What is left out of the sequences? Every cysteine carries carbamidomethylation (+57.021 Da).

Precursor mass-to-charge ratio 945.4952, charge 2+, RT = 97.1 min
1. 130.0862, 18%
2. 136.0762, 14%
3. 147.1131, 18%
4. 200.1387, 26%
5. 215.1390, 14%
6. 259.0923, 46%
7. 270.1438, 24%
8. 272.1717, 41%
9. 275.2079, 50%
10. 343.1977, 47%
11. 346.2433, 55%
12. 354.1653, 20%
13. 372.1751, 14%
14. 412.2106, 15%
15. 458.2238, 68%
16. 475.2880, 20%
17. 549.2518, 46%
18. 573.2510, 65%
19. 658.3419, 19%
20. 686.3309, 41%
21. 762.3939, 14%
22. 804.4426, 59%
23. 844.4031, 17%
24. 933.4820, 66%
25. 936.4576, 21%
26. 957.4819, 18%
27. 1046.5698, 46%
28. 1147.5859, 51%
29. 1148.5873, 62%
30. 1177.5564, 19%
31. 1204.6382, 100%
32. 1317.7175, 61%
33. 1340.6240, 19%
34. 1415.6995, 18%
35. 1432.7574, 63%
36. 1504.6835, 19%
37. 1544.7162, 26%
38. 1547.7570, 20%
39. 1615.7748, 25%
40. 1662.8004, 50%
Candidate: KVDDDLGTIESLEEAKK (0.90)
Matched intensity: 76%
Backbone bonds with an ion: 12 of 16
Organism: Mus musculus
Measured neutral mass: 1888.976 Da
Residues the ladder does not order: K1-V2, G7-T8, S11-E13
Fragment annotation:
1. 130.0862, 18% (y1-NH3)
2. 136.0762, 14% (n/a)
3. 147.1131, 18% (y1)
4. 200.1387, 26% (int. AK)
5. 215.1390, 14% (int. TI)
6. 259.0923, 46% (int. EE)
7. 270.1438, 24% (n/a)
8. 272.1717, 41% (n/a)
9. 275.2079, 50% (y2)
10. 343.1977, 47% (b3)
11. 346.2433, 55% (y3)
12. 354.1653, 20% (int. LEE-H2O)
13. 372.1751, 14% (int. LEE)
14. 412.2106, 15% (n/a)
15. 458.2238, 68% (b4)
16. 475.2880, 20% (y4)
17. 549.2518, 46% (n/a)
18. 573.2510, 65% (b5)
19. 658.3419, 19% (a6)
20. 686.3309, 41% (b6)
21. 762.3939, 14% (n/a)
22. 804.4426, 59% (y7)
23. 844.4031, 17% (b8)
24. 933.4820, 66% (y8)
25. 936.4576, 21% (n/a)
26. 957.4819, 18% (b9)
27. 1046.5698, 46% (y9)
28. 1147.5859, 51% (n/a)
29. 1148.5873, 62% (n/a)
30. 1177.5564, 19% (n/a)
31. 1204.6382, 100% (y11)
32. 1317.7175, 61% (y12)
33. 1340.6240, 19% (n/a)
34. 1415.6995, 18% (b13)
35. 1432.7574, 63% (y13)
36. 1504.6835, 19% (n/a)
37. 1544.7162, 26% (b14)
38. 1547.7570, 20% (y14)
39. 1615.7748, 25% (b15)
40. 1662.8004, 50% (y15)

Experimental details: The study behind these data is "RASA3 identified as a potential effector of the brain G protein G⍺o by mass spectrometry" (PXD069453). Sample species: Mus musculus. Experimental condition: material: whole brain lysate immunoprecipitate; treatment: control IgG IP; extract: gel plug in-gel tryptic digest. Cleaved with trypsin. The instrument was Q Exactive Plus.